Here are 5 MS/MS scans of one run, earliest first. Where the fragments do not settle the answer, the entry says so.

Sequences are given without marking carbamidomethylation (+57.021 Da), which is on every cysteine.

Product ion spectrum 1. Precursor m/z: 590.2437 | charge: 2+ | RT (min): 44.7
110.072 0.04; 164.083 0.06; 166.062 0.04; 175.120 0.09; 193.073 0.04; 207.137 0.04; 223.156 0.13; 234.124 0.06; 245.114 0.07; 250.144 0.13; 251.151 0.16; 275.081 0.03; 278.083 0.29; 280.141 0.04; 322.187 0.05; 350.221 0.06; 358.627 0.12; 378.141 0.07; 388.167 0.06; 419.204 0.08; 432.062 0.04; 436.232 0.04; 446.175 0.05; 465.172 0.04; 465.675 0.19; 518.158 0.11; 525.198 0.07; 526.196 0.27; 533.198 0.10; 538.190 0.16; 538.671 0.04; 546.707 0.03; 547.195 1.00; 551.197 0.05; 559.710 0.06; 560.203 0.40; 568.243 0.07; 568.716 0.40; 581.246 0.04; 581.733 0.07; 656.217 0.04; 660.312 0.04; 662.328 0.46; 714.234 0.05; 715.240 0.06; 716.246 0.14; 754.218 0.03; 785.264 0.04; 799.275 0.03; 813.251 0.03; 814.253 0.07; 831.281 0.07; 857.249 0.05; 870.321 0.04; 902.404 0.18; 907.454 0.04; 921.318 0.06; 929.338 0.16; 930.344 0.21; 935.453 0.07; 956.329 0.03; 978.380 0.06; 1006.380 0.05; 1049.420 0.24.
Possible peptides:
1) LHVDPENFR with an iron(III) ion in place of three protons (+52.911 Da) (unlocalised)	90%
Labelled peaks:
110.072 0.04 imm H; 164.083 0.06 unknown; 166.062 0.04 unknown; 175.120 0.09 y1; 193.073 0.04 unknown; 207.137 0.04 unknown; 223.156 0.13 a2; 234.124 0.06 unknown; 245.114 0.07 unknown; 250.144 0.13 unknown; 251.151 0.16 b2; 275.081 0.03 unknown; 278.083 0.29 unknown; 280.141 0.04 unknown; 322.187 0.05 y2; 350.221 0.06 b3; 358.627 0.12 unknown; 378.141 0.07 unknown; 388.167 0.06 unknown; 419.204 0.08 y3-17; 432.062 0.04 unknown; 436.232 0.04 y3; 446.175 0.05 unknown; 465.172 0.04 y7^2; 465.675 0.19 unknown; 518.158 0.11 b4; 525.198 0.07 unknown; 526.196 0.27 unknown; 533.198 0.10 unknown; 538.190 0.16 unknown; 538.671 0.04 unknown; 546.707 0.03 unknown; 547.195 1.00 unknown; 551.197 0.05 unknown; 559.710 0.06 unknown; 560.203 0.40 unknown; 568.243 0.07 unknown; 568.716 0.40 unknown; 581.246 0.04 unknown; 581.733 0.07 parent-17^2; 656.217 0.04 unknown; 660.312 0.04 unknown; 662.328 0.46 y5; 714.234 0.05 unknown; 715.240 0.06 unknown; 716.246 0.14 unknown; 754.218 0.03 unknown; 785.264 0.04 unknown; 799.275 0.03 unknown; 813.251 0.03 unknown; 814.253 0.07 unknown; 831.281 0.07 unknown; 857.249 0.05 unknown; 870.321 0.04 unknown; 902.404 0.18 unknown; 907.454 0.04 unknown; 921.318 0.06 unknown; 929.338 0.16 y7; 930.344 0.21 unknown; 935.453 0.07 unknown; 956.329 0.03 unknown; 978.380 0.06 unknown; 1006.380 0.05 unknown; 1049.420 0.24 unknown.

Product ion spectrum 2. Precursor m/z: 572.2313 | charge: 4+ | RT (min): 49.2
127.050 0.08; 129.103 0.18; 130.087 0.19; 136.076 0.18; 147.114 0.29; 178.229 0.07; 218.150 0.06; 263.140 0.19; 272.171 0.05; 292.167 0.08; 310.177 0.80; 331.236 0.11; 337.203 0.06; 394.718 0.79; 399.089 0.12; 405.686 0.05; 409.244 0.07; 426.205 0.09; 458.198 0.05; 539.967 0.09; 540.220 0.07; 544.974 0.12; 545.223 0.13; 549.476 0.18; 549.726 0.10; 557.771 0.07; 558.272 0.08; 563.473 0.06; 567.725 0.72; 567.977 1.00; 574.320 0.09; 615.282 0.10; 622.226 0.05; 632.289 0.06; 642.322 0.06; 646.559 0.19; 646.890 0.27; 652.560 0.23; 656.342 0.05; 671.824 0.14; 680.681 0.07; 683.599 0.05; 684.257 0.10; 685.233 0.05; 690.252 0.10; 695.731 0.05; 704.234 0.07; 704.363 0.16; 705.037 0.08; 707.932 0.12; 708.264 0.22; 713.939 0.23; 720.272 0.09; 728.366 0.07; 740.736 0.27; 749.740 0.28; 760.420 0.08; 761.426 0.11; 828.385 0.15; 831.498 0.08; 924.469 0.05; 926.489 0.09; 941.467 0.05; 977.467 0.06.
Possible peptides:
1) ECCHGDLLECADDRADLAK and a potassium ion in place of a proton (+37.956 Da), position not fixed by the fragments	40%
Labelled peaks:
127.050 0.08 unknown; 129.103 0.18 y1-18; 130.087 0.19 y1-17; 136.076 0.18 unknown; 147.114 0.29 y1; 178.229 0.07 unknown; 218.150 0.06 y2; 263.140 0.19 unknown; 272.171 0.05 unknown; 292.167 0.08 unknown; 310.177 0.80 unknown; 331.236 0.11 y3; 337.203 0.06 y6^2; 394.718 0.79 y7^2; 399.089 0.12 b6^2; 405.686 0.05 unknown; 409.244 0.07 unknown; 426.205 0.09 unknown; 458.198 0.05 ADDR internal; 539.967 0.09 unknown; 540.220 0.07 unknown; 544.974 0.12 unknown; 545.223 0.13 unknown; 549.476 0.18 unknown; 549.726 0.10 unknown; 557.771 0.07 unknown; 558.272 0.08 unknown; 563.473 0.06 unknown; 567.725 0.72 parent-18^4; 567.977 1.00 parent-17^4; 574.320 0.09 unknown; 615.282 0.10 unknown; 622.226 0.05 unknown; 632.289 0.06 y11^2; 642.322 0.06 unknown; 646.559 0.19 unknown; 646.890 0.27 unknown; 652.560 0.23 b16^3; 656.342 0.05 unknown; 671.824 0.14 unknown; 680.681 0.07 unknown; 683.599 0.05 unknown; 684.257 0.10 unknown; 685.233 0.05 unknown; 690.252 0.10 b17^3; 695.731 0.05 unknown; 704.234 0.07 unknown; 704.363 0.16 unknown; 705.037 0.08 unknown; 707.932 0.12 unknown; 708.264 0.22 unknown; 713.939 0.23 b18^3; 720.272 0.09 unknown; 728.366 0.07 unknown; 740.736 0.27 b12-18^2; 749.740 0.28 b12^2; 760.420 0.08 unknown; 761.426 0.11 unknown; 828.385 0.15 unknown; 831.498 0.08 unknown; 924.469 0.05 unknown; 926.489 0.09 unknown; 941.467 0.05 unknown; 977.467 0.06 unknown.

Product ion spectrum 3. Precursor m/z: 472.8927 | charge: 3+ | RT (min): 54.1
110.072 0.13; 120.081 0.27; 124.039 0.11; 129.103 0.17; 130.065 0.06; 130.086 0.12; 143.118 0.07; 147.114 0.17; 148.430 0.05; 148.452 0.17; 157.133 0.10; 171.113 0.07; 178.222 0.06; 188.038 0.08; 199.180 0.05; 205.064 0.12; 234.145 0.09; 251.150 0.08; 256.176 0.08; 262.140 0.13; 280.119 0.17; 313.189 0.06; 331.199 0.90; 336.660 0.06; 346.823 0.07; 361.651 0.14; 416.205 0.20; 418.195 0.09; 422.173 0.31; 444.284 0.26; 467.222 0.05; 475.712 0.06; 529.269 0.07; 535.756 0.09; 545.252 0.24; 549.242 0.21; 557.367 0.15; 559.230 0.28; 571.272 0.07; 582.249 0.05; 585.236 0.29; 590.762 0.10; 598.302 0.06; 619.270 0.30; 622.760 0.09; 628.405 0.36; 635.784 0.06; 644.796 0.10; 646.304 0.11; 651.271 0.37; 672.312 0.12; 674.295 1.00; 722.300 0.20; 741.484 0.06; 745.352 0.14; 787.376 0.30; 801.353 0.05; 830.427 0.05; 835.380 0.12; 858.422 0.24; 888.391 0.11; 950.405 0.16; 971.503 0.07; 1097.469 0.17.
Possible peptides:
1) GAFAS(-h2o)LSELHCDK	85%
Labelled peaks:
110.072 0.13 imm H; 120.081 0.27 imm F; 124.039 0.11 unknown; 129.103 0.17 y1-18; 130.065 0.06 unknown; 130.086 0.12 y1-17; 143.118 0.07 unknown; 147.114 0.17 y1; 148.430 0.05 unknown; 148.452 0.17 unknown; 157.133 0.10 unknown; 171.113 0.07 unknown; 178.222 0.06 unknown; 188.038 0.08 unknown; 199.180 0.05 unknown; 205.064 0.12 unknown; 234.145 0.09 unknown; 251.150 0.08 unknown; 256.176 0.08 unknown; 262.140 0.13 y2; 280.119 0.17 y4^2; 313.189 0.06 unknown; 331.199 0.90 unknown; 336.660 0.06 y5^2; 346.823 0.07 unknown; 361.651 0.14 unknown; 416.205 0.20 unknown; 418.195 0.09 unknown; 422.173 0.31 y3; 444.284 0.26 unknown; 467.222 0.05 parent-17^3; 475.712 0.06 unknown; 529.269 0.07 b6; 535.756 0.09 y9^2; 545.252 0.24 unknown; 549.242 0.21 unknown; 557.367 0.15 unknown; 559.230 0.28 y4; 571.272 0.07 y10^2; 582.249 0.05 unknown; 585.236 0.29 unknown; 590.762 0.10 unknown; 598.302 0.06 b7-18; 619.270 0.30 unknown; 622.760 0.09 unknown; 628.405 0.36 unknown; 635.784 0.06 b12^2; 644.796 0.10 y11^2; 646.304 0.11 unknown; 651.271 0.37 unknown; 672.312 0.12 y5; 674.295 1.00 unknown; 722.300 0.20 unknown; 741.484 0.06 unknown; 745.352 0.14 b8; 787.376 0.30 unknown; 801.353 0.05 y6; 830.427 0.05 unknown; 835.380 0.12 unknown; 858.422 0.24 b9; 888.391 0.11 y7; 950.405 0.16 unknown; 971.503 0.07 unknown; 1097.469 0.17 unknown.

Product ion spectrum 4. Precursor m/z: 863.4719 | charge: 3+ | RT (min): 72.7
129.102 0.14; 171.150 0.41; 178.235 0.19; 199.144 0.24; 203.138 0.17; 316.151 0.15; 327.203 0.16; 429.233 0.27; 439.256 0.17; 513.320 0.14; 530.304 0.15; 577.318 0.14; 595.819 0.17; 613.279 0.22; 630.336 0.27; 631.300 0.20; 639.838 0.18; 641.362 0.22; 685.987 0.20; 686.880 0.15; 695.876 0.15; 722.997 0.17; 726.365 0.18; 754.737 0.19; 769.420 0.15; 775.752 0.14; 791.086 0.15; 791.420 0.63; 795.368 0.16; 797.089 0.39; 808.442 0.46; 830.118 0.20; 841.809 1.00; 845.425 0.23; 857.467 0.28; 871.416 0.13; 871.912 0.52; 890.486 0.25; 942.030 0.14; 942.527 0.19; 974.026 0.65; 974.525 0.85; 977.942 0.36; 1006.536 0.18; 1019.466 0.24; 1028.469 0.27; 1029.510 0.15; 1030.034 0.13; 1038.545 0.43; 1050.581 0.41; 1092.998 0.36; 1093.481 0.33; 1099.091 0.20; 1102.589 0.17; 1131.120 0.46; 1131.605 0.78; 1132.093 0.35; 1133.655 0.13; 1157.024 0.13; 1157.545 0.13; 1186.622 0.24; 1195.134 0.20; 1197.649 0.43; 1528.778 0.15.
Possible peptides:
1) VVQGKEPAHLMSLFGGKPM(ox)IIYR as its M+1 isotope	90%
Labelled peaks:
129.102 0.14 unknown; 171.150 0.41 a2; 178.235 0.19 unknown; 199.144 0.24 b2; 203.138 0.17 unknown; 316.151 0.15 unknown; 327.203 0.16 b3; 429.233 0.27 unknown; 439.256 0.17 unknown; 513.320 0.14 unknown; 530.304 0.15 b10^2; 577.318 0.14 unknown; 595.819 0.17 b11^2; 613.279 0.22 unknown; 630.336 0.27 b12-18^2; 631.300 0.20 unknown; 639.838 0.18 unknown; 641.362 0.22 b6; 685.987 0.20 unknown; 686.880 0.15 b13-18^2; 695.876 0.15 b13^2; 722.997 0.17 unknown; 726.365 0.18 unknown; 754.737 0.19 unknown; 769.420 0.15 b14^2; 775.752 0.14 unknown; 791.086 0.15 unknown; 791.420 0.63 y6-17; 795.368 0.16 unknown; 797.089 0.39 y21^3; 808.442 0.46 y6; 830.118 0.20 y22^3; 841.809 1.00 parent-64^3; 845.425 0.23 unknown; 857.467 0.28 parent-17^3; 871.416 0.13 unknown; 871.912 0.52 unknown; 890.486 0.25 b17^2; 942.030 0.14 y17-64^2; 942.527 0.19 y17-64^2 iso1; 974.026 0.65 y17^2; 974.525 0.85 y17^2 iso1; 977.942 0.36 unknown; 1006.536 0.18 unknown; 1019.466 0.24 unknown; 1028.469 0.27 unknown; 1029.510 0.15 unknown; 1030.034 0.13 y18-17^2; 1038.545 0.43 y18^2; 1050.581 0.41 y9; 1092.998 0.36 unknown; 1093.481 0.33 unknown; 1099.091 0.20 unknown; 1102.589 0.17 y19^2; 1131.120 0.46 y20^2; 1131.605 0.78 unknown; 1132.093 0.35 unknown; 1133.655 0.13 y10-64; 1157.024 0.13 unknown; 1157.545 0.13 unknown; 1186.622 0.24 y21-17^2; 1195.134 0.20 y21^2; 1197.649 0.43 y10; 1528.778 0.15 unknown.

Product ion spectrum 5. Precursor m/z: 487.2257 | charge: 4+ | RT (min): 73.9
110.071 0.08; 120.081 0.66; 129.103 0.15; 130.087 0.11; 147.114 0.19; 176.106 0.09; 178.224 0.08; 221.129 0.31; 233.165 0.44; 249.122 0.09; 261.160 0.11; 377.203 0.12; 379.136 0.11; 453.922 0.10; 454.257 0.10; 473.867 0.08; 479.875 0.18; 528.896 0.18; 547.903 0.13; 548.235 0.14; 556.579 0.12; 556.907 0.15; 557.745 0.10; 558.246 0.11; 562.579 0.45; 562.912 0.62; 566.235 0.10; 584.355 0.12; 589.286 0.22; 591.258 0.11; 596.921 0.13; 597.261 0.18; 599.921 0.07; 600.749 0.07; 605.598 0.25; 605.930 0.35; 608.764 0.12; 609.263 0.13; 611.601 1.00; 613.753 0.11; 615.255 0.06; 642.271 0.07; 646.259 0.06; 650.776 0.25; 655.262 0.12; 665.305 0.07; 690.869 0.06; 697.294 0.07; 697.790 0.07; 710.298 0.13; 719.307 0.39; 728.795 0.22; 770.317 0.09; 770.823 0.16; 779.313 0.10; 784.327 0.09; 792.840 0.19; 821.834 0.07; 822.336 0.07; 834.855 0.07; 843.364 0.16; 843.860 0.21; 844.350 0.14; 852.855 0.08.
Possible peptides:
1) LFTFHADICTLPDTEK, carrying a potassium ion in place of a proton (+37.956 Da) at an undetermined site	90%
Labelled peaks:
110.071 0.08 imm H; 120.081 0.66 imm F; 129.103 0.15 y1-18; 130.087 0.11 y1-17; 147.114 0.19 y1; 176.106 0.09 unknown; 178.224 0.08 unknown; 221.129 0.31 FT-28 internal; 233.165 0.44 a2; 249.122 0.09 FT internal; 261.160 0.11 b2; 377.203 0.12 y3; 379.136 0.11 unknown; 453.922 0.10 unknown; 454.257 0.10 unknown; 473.867 0.08 unknown; 479.875 0.18 y12^3; 528.896 0.18 y13^3; 547.903 0.13 unknown; 548.235 0.14 unknown; 556.579 0.12 unknown; 556.907 0.15 unknown; 557.745 0.10 unknown; 558.246 0.11 unknown; 562.579 0.45 y14^3; 562.912 0.62 y14^3 iso1; 566.235 0.10 unknown; 584.355 0.12 unknown; 589.286 0.22 y5; 591.258 0.11 unknown; 596.921 0.13 unknown; 597.261 0.18 unknown; 599.921 0.07 unknown; 600.749 0.07 unknown; 605.598 0.25 unknown; 605.930 0.35 unknown; 608.764 0.12 unknown; 609.263 0.13 unknown; 611.601 1.00 y15^3; 613.753 0.11 b10-18^2; 615.255 0.06 y10^2; 642.271 0.07 y11-17^2; 646.259 0.06 unknown; 650.776 0.25 y11^2; 655.262 0.12 unknown; 665.305 0.07 unknown; 690.869 0.06 unknown; 697.294 0.07 unknown; 697.790 0.07 unknown; 710.298 0.13 y12-18^2; 719.307 0.39 y12^2; 728.795 0.22 unknown; 770.317 0.09 unknown; 770.823 0.16 unknown; 779.313 0.10 unknown; 784.327 0.09 y13-17^2; 792.840 0.19 y13^2; 821.834 0.07 unknown; 822.336 0.07 unknown; 834.855 0.07 y14-17^2; 843.364 0.16 y14^2; 843.860 0.21 y14^2 iso1; 844.350 0.14 unknown; 852.855 0.08 unknown.

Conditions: Sample source (organism): Mus musculus. The sample: strain: MIN6; material: small extracellular vesicles from beta cells; treatment: pro-inflammatory cytokines. Enzymatic digestion was performed using trypsin. MS instrument: Orbitrap Fusion Lumos | fragmentation: HCD.